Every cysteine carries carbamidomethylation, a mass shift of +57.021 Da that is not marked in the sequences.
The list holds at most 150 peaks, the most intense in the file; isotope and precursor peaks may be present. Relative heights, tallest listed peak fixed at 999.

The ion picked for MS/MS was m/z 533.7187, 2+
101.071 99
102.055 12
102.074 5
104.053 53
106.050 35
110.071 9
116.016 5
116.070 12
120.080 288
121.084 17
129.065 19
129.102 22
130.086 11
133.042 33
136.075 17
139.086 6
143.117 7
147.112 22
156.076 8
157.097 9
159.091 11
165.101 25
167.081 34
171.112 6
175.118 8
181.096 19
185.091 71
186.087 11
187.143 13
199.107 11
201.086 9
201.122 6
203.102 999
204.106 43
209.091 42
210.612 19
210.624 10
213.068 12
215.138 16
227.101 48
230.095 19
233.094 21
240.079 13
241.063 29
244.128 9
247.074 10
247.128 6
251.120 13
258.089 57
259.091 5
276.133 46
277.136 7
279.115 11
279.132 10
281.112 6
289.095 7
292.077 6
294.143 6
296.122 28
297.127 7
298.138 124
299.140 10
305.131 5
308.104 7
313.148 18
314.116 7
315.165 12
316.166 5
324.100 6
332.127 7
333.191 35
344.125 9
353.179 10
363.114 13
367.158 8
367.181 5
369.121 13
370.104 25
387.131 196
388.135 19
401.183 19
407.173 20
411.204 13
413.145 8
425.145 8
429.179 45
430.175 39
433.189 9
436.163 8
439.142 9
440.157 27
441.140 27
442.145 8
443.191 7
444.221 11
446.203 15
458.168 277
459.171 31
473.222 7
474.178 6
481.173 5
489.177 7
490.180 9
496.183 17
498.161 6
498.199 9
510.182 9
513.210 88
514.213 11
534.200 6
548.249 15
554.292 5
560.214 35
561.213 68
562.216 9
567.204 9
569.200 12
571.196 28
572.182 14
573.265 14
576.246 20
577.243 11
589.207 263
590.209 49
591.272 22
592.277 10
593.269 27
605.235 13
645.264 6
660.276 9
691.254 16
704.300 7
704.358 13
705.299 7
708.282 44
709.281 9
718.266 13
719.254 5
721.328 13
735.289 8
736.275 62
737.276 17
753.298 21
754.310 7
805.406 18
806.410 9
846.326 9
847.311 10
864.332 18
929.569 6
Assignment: CPEAMFQPS (99%)
Theoretical neutral mass: 1065.4260 Da
Precursor error: -2.9 ppm
Intensity explained: 73%
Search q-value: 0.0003
Cleavage: one end was not made by the enzyme
Residues whose order the peaks leave open: C1-P2
Peak assignments: 203.102 y2, 120.080 imm. F, 458.168 b4, 589.207 b5, 387.131 b3, 298.138 int. PEA, 101.071 imm. Q, 185.091 y2-H2O, 561.213 a5, 736.275 b6, 258.089 b2, 104.053 imm. M, 590.209 b5 M+1, 227.101 int. PE, 276.133 int. FQ, 429.179 int. PEAM, 708.282 a6, 204.106 y2 M+1, 209.091 int. PE-H2O, 430.175 a4, 106.050 y1, 133.042 a1, 459.171 b4 M+1, 571.196 b5-H2O, 440.157 b4-H2O, 407.173 int. MFQ, 576.246 int. PEAMF, 388.135 b3 M+1, 230.095 a2, 864.332 b7, 313.148 y3-H2O, 121.084 imm. F M+1, 737.276 b6 M+1, 369.121 b3-H2O, 718.266 b6-H2O, 251.120 int. MF-CO, 240.079 b2-H2O, 102.055 imm. E, 199.107 int. PE-CO, 279.115 int. MF, 847.311 b7-NH3, 299.140 int. PEA M+1, 709.281 a6 M+1, 201.086 int. EA, 846.326 b7-H2O, 562.216 a5 M+1, 704.300 int. PEAMFQ, 277.136 int. FQ M+1, 332.127 int. EAM, 314.116 int. EAM-H2O, 259.091 b2 M+1, 102.074 imm. Q M+1

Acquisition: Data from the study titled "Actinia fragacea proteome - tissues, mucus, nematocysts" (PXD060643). The sample material stems from Actinia fragacea. Recorded for this sample: extract: SDT buffer protein extract, trypsin digest. Peptides were generated by digestion with trypsin. Data were collected with HCD fragmentation on Q Exactive HF.